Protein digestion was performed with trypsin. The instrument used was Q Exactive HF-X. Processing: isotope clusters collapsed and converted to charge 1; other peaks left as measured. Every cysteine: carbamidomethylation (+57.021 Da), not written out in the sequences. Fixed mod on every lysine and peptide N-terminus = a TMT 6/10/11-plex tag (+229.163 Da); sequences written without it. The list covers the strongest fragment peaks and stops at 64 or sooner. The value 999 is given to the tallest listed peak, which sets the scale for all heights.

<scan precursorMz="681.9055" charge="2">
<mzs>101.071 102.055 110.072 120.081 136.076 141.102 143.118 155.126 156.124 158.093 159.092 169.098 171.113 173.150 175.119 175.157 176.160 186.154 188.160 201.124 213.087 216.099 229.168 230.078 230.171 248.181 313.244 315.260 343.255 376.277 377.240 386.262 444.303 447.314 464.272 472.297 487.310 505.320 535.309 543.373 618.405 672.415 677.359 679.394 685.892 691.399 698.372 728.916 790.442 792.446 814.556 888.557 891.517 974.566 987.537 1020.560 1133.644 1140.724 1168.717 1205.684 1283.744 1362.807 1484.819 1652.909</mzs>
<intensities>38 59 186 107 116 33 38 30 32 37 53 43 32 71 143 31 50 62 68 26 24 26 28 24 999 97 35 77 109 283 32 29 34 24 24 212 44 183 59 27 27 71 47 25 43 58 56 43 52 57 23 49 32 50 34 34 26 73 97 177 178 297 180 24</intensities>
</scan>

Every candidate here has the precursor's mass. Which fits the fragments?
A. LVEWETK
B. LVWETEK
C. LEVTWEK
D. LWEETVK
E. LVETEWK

Choose C, LEVTWEK. b and y ions matched in the spectrum: 5 for A, 5 for B, 10 for C, 4 for D and 7 for E.

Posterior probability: 0.99
Identified fragments: 102.055 is immonium E, 159.092 is immonium W, 230.171 is cleaved tag, 315.260 is a1, 343.255 is b1, 376.277 is y1, 444.303 is a2, 472.297 is b2, 487.310 is y2-H2O, 505.320 is y2, 543.373 is a3, 672.415 is b4, 691.399 is y3, 792.446 is y4, 891.517 is y5, 987.537 is b6, 1020.560 is y6, 1362.807 is p